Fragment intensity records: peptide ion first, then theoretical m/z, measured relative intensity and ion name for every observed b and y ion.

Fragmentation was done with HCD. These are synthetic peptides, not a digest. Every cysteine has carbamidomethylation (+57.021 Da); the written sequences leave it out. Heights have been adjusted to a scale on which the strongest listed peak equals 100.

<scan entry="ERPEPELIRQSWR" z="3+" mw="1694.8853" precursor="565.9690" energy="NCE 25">
<peak_mz>175.119 286.151 369.674 426.217 448.230 479.783 512.246 560.809 576.289 592.830 668.354 705.878 738.342 761.394 851.426</peak_mz>
<I>16 25 2 4 4 51 27 11 7 76 5 100 24 20 7</I>
<label>"y1" "b2" "b6 2+" "b7 2+" "y3" "y7 2+" "b4" "b9 2+" "y4" "y9 2+" "b11 2+" "y11 2+" "b6" "b12 2+" "b7"</label>
</scan>

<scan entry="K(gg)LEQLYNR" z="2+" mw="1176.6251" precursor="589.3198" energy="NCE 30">
<peak_mz>175.119 289.162 356.229 452.225 485.272 565.309 613.330 693.368 726.414 822.410 889.478 935.495</peak_mz>
<I>6 10 15 24 14 22 4 32 4 100 3 31</I>
<label>"y1" "y2" "b2" "y3" "b3" "y4" "b4" "y5" "b5" "y6" "b6" "y7"</label>
</scan>

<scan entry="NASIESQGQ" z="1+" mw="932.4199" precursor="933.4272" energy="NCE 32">
<peak_mz>147.076 186.087 204.098 273.119 332.156 386.203 419.188 515.246 548.231 602.278 661.315 787.358</peak_mz>
<I>29 100 57 65 33 21 40 51 24 19 11 16</I>
<label>"y1" "b2" "y2" "b3" "y3" "b4" "y4" "b5" "y5" "b6" "y6" "b8"</label>
</scan>

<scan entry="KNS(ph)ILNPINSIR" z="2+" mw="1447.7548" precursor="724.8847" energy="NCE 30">
<peak_mz>175.119 243.145 288.203 375.235 410.144 489.278 602.362 636.312 699.415 750.355 813.458 926.542 960.491 1039.626 1074.534 1206.624 1320.667</peak_mz>
<I>15 25 3 6 5 14 2 10 100 22 53 53 2 25 2 9 5</I>
<label>"y1" "b2" "y2" "y3" "b3" "y4" "y5" "b5" "y6" "b6" "y7" "y8" "b8" "y9" "b9" "y10" "y11"</label>
</scan>

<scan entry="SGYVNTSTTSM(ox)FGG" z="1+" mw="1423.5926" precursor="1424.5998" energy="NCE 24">
<peak_mz>615.244 622.283 709.315 716.292 803.324 810.363 904.372 911.411 998.443 1018.415 1117.483 1145.478 1292.546 1349.568</peak_mz>
<I>18 17 19 52 77 20 59 45 35 82 34 77 100 23</I>
<label>"y6" "b6" "b7" "y7" "y8" "b8" "y9" "b9" "b10" "y10" "y11" "b11" "b12" "b13"</label>
</scan>

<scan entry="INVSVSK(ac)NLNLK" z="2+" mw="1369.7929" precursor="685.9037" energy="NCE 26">
<peak_mz>147.113 228.134 260.197 327.203 374.240 414.235 479.290 487.324 513.303 522.806 556.309 572.340 601.367 629.362 770.441 771.472 858.504 957.573 997.568 1044.605 1143.673 1224.695 1257.716</peak_mz>
<I>9 88 3 27 7 13 2 4 3 3 3 16 13 7 2 13 73 33 7 100 40 2 9</I>
<label>"y1" "b2" "y2" "b3" "y3" "b4" "y8 2+" "y4" "b5" "y9 2+" "b10 2+" "y10 2+" "y5" "y11 2+" "b7" "y6" "y7" "y8" "b9" "y9" "y10" "b11" "y11"</label>
</scan>

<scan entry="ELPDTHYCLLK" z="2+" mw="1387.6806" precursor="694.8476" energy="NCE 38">
<peak_mz>147.113 243.134 260.197 373.281 417.221 467.744 525.258 533.312 573.784 696.375 833.434 934.482 1049.508 1146.561</peak_mz>
<I>100 18 43 10 28 22 17 46 48 69 36 39 36 38</I>
<label>"y1" "b2" "y2" "y3" "y6 2+" "y7 2+" "y8 2+" "y4" "y9 2+" "y5" "y6" "y7" "y8" "y9"</label>
</scan>